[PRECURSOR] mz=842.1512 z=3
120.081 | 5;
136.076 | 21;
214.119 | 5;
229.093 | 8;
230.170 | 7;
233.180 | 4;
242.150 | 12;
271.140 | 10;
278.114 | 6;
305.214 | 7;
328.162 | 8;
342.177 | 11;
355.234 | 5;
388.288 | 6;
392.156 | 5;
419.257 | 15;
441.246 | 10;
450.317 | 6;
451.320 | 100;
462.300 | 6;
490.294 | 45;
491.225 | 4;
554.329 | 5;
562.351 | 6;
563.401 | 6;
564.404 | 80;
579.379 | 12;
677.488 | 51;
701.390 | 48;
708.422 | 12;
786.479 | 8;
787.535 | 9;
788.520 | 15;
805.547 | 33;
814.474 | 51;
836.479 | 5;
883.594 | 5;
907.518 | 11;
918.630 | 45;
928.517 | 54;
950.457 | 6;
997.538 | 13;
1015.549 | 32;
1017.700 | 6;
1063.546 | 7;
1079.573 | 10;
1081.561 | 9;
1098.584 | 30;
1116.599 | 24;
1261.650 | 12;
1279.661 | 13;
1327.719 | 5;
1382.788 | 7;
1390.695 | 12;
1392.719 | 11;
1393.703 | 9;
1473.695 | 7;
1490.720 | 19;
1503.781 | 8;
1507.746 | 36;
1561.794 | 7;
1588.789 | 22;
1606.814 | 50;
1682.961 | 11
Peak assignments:
ion	m/z
y1	451.320
y2	564.404
y3	677.488
y4	805.547
y5	918.630
y6	1017.700
b1	419.257
b2	490.294
b4	701.390
b5	814.474
b6	928.517
b7	1015.549
b8	1116.599
b9	1279.661
b10	1393.703
b11	1507.746
b12	1606.814
y4-H2O	787.535
y4-NH3	788.520
b7-H2O	997.538
b8-H2O	1098.584
b9-H2O	1261.650
b11-NH3	1490.720
a2	462.300
a5	786.479
precursor-NH3 3+	836.479
int NV	214.119
int NN	229.093
int LQ	242.150
int YN	278.114
int NNV	328.162
int NLN	342.177
int LQL	355.234
int YNN	392.156
int NNVL	441.246
int YNNV	491.225
imm. Y	136.076
whole tag	305.214
Match: (tmtpro)-NAPNLNSTYNNVLQLIK(tmtpro) (confidence 0.99)
Modified residues: a TMTpro tag on the N-terminus and a TMTpro tag on K17 | Molecular formula: C100[13C]14H188N26[15N]4O33 | Monoisotopic mass: 2523.4306 Da | Precursor error: +0.5 ppm | Matched intensity: 81% | Cleavages seen: 15 of 16 | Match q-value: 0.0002 | Observed mass: 2523.432 Da

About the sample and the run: The biological source of the sample is Rattus norvegicus. Recorded for this sample: material: hippocampus; time: young adult (8 weeks old at start); tmt mix: ethanol gavage and water gavage rats; fraction: 16. Protease: trypsin. Run on Q Exactive HF.